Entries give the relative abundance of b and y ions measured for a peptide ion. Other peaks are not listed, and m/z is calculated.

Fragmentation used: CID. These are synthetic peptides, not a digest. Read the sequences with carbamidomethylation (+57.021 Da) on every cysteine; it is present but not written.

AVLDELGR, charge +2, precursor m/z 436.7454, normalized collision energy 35
171.11 ... 23 = b2+
232.14 ... 6 = y2+
284.20 ... 9 = b3+
345.22 ... 6 = y3+
351.69 ... 28 = y6++
399.22 ... 5 = b4+
401.23 ... 2 = y7++
474.27 ... 9 = y4+
528.27 ... 4 = b5+
589.29 ... 32 = y5+
641.35 ... 5 = b6+
698.37 ... 1 = b7+
702.38 ... 100 = y6+

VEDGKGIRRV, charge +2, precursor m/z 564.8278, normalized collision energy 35
229.12 ... 1 = b2+
274.19 ... 2 = y2+
344.15 ... 26 = b3+
364.75 ... 1 = y6++
393.26 ... 99 = y7++
401.17 ... 6 = b4+
430.29 ... 2 = y3+
450.77 ... 31 = y8++
506.29 ... 33 = b9++
515.29 ... 100 = y9++
529.26 ... 2 = b5+
600.39 ... 2 = y5+
855.47 ... 2 = b8+

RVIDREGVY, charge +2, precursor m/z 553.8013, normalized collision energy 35
182.08 ... 6 = y1+
256.18 ... 2 = b2+
281.15 ... 2 = y2+
312.16 ... 2 = y5++
320.70 ... 10 = b5++
369.26 ... 7 = b3+
369.67 ... 1 = y6++
385.22 ... 15 = b6++
413.73 ... 20 = b7++
463.26 ... 36 = b8++
467.21 ... 8 = y4+
484.29 ... 96 = b4+
623.31 ... 100 = y5+
640.39 ... 2 = b5+
738.34 ... 8 = y6+
851.43 ... 14 = y7+
950.49 ... 16 = y8+

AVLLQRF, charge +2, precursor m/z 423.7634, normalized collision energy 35
166.09 ... 9 = y1+
171.11 ... 34 = b2+
284.20 ... 29 = b3+
322.19 ... 9 = y2+
338.71 ... 64 = y5++
341.22 ... 12 = b6++
388.24 ... 3 = y6++
397.28 ... 21 = b4+
450.25 ... 48 = y3+
525.34 ... 4 = b5+
563.33 ... 52 = y4+
676.41 ... 100 = y5+
681.44 ... 13 = b6+

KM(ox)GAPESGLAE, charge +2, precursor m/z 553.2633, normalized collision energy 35
219.10 ... 23 = y2+
276.14 ... 3 = b2+
332.18 ... 1 = y3+
389.20 ... 2 = y4+
404.20 ... 54 = b4+
444.22 ... 29 = b9++
476.24 ... 9 = y5+
479.74 ... 100 = b10++
501.25 ... 2 = b5+
630.29 ... 11 = b6+
702.33 ... 39 = y7+
717.32 ... 6 = b7+
773.37 ... 1 = y8+
774.35 ... 7 = b8+
830.39 ... 7 = y9+
887.43 ... 65 = b9+
958.47 ... 23 = b10+

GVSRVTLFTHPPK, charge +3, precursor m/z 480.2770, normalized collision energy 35
147.11 ... 4 = y1+
157.10 ... 3 = b2+
239.64 ... 4 = y4++
244.13 ... 13 = b3+
290.17 ... 3 = y5++
300.68 ... 3 = b6++
341.22 ... 75 = y3+
357.22 ... 5 = b7++
363.70 ... 19 = y6++
400.23 ... 4 = b4+
420.24 ... 7 = y7++
470.77 ... 57 = y8++
499.30 ... 5 = b5+
520.30 ... 3 = y9++
549.81 ... 62 = b10++
579.32 ... 25 = y5+
598.35 ... 28 = y10++
600.35 ... 14 = b6+
641.87 ... 100 = y11++
646.86 ... 8 = b12++
713.43 ... 24 = b7+
726.39 ... 28 = y6+
839.48 ... 5 = y7+
860.50 ... 7 = b8+
961.55 ... 12 = b9+
1098.61 ... 1 = b10+